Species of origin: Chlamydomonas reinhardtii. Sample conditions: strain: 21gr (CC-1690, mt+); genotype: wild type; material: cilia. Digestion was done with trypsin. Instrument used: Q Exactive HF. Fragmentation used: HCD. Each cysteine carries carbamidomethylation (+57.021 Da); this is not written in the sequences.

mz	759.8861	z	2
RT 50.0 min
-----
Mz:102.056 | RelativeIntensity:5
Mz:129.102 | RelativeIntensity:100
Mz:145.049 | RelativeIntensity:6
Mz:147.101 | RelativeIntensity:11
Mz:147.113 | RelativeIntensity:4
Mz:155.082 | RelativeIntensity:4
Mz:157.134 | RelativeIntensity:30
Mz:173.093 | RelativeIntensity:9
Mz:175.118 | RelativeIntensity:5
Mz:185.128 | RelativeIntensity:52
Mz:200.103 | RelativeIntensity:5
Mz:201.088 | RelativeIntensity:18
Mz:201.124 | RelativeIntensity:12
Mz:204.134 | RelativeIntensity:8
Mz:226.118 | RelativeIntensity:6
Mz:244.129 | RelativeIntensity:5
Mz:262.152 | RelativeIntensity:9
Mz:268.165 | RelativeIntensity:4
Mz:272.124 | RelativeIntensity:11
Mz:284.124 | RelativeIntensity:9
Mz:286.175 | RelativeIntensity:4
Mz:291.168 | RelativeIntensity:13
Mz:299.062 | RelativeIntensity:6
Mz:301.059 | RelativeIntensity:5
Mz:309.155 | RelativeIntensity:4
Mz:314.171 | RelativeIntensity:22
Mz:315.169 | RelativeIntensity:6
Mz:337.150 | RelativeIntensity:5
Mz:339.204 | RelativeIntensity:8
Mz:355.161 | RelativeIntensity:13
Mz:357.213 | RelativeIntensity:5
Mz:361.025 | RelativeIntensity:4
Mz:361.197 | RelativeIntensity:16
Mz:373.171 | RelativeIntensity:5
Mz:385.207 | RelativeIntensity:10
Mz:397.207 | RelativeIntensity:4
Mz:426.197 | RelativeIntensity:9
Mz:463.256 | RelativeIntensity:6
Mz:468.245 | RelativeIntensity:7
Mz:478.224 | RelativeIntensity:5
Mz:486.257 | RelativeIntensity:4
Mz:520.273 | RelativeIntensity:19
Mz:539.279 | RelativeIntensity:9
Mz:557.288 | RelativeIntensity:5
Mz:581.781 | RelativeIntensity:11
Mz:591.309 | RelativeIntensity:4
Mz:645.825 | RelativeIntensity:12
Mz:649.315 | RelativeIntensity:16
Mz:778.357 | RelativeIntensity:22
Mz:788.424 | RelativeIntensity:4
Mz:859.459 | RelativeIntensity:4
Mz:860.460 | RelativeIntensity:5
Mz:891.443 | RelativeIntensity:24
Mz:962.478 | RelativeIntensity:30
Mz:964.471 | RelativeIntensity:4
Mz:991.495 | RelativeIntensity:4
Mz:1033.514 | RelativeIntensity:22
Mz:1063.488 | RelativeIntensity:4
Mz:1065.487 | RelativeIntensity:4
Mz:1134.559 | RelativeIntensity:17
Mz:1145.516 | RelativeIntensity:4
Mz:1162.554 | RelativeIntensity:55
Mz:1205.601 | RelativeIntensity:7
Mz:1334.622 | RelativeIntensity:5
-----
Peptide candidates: {"LAEATAALEEGTASGK": "99%"}
Modifications: none | Calculated mass: 1517.7573 Da | Precursor mass error: +0.2 ppm | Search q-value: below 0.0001 | Measured neutral mass: 1517.758 Da
Matched peaks: y1-H2O = 129.10, b2 = 185.13, y10 = 962.48, a2 = 157.13, y9 = 891.44, b3 = 314.17, y8 = 778.36, y11 = 1033.51, y6 = 520.27, internal-AE = 201.09, y12 = 1134.56, y7 = 649.32, y3 = 291.17, internal-AEA = 272.12, b4 = 385.21, internal-AT = 173.09, b6-H2O = 539.28, y2 = 204.13, y13 = 1205.60, b5-H2O = 468.25, internal-ATA-H2O = 226.12, internal-ATAA = 315.17, y5 = 463.26, immonium E = 102.06, internal-ATA = 244.13, internal-AEAT = 373.17, a4 = 357.21, b6 = 557.29, internal-AT-H2O = 155.08, y1 = 147.11, a3 = 286.18, b5 = 486.26